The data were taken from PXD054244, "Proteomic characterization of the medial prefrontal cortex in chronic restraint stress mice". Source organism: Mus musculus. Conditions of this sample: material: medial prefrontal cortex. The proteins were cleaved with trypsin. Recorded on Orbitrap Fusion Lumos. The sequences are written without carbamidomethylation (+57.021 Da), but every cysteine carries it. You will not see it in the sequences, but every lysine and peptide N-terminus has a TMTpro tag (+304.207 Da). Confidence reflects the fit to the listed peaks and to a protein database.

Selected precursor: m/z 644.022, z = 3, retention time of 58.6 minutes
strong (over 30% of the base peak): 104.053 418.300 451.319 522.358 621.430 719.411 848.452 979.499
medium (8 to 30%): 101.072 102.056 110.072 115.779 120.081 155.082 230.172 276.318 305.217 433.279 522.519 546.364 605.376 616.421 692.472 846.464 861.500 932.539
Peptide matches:
* LWDEMMQAVAK: 99%
Chemical formula: C74[13C]14H142N16[15N]4O23S2; Monoisotopic mass: 1929.0349 Da; Share of listed intensity explained: 74%; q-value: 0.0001; Source protein: TRPM8 channel-associated factor 1 (Tcaf1, Q8BNE1); Protein's organism: Mus musculus; Observed mass: 1929.044 Da; Residues whose order the peaks leave open: W2-D3, M6-Q7
Fragment matches: 101.072 [imm. Q], 102.056 [imm. E], 104.053 [imm. M], 305.217 [cleaved tag], 418.300 [b1], 451.319 [y1], 522.358 [y2], 621.430 [y3], 692.472 [y4], 719.411 [b3], 848.452 [b4], 979.499 [b5]